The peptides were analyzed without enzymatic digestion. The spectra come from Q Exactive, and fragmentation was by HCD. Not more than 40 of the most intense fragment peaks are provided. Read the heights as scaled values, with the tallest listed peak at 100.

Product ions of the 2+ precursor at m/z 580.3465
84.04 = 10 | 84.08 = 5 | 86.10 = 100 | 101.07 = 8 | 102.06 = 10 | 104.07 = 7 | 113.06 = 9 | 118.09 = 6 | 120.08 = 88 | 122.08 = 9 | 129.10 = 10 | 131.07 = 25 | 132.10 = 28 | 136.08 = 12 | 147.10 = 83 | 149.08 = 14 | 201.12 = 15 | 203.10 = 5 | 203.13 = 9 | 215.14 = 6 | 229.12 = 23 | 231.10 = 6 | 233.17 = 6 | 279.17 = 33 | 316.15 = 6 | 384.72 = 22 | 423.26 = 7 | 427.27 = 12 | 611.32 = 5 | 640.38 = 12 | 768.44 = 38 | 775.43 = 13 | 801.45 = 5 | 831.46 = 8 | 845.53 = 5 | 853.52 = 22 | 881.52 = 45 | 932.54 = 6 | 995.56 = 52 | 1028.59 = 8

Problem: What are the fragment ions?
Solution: 132.10 [y1], 279.17 [y2], 640.38 [b5], 768.44 [b6], 384.72 [b6^2+], 881.52 [b7], 1028.59 [b8], 215.14 [a2], 853.52 [a7], 84.04 [Imm-E-H2O], 86.10 [Imm-L/I], 101.07 [Imm-Q], 102.06 [Imm-E], 120.08 [Imm-F]

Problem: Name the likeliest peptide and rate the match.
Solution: IERLQQIFL [0.99]